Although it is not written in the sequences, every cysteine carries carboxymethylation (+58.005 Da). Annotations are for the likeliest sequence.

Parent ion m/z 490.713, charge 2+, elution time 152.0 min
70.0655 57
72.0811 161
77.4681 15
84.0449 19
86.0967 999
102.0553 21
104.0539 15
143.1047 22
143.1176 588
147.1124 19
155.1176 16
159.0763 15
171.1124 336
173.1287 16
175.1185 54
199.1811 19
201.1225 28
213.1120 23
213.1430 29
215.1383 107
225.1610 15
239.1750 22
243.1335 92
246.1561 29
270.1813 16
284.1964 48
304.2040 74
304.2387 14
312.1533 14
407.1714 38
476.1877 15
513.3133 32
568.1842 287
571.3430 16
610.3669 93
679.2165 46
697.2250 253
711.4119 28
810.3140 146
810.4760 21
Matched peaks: y1 +R (175.1185), y2 +A (246.1561), y3 +C (407.1714), y4 +C (568.1842), y5 +E (697.2250), y6 +L (810.3140), b2 +GL (171.1124), b3 +L (284.1964), y5-H2O (679.2165), a2 (143.1176), internal LE-CO (215.1383), internal LE (243.1335), immonium E-H2O (84.0449), immonium L/I (86.0967), immonium E (102.0553)
Best hit: GLLECCAR [0.99]
Modified residues: only the fixed ones
Formula: C38H65N11O15S2
Matched intensity: 79%
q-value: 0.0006
Observed mass: 979.411 Da
Stretches of unproven order: G1-L2

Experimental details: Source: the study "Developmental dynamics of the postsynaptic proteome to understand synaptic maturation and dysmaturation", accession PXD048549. The study's record names Callithrix jacchus and Mus musculus. The study tracks how the protein composition of the postsynaptic density changes during brain development in mice (2 to 12 weeks) and common marmosets (0 to 24 months) using label-free proteomics of purified postsynaptic density fractions. This dataset holds a single marmoset brain run, so it supports no within-dataset comparison. Experimental condition: health: normal; time: adult; extract: postsynaptic density fraction. The protein sample was treated with trypsin for digestion. The mass spectrometer used was Q Exactive HF-X, with HCD as the fragmentation method.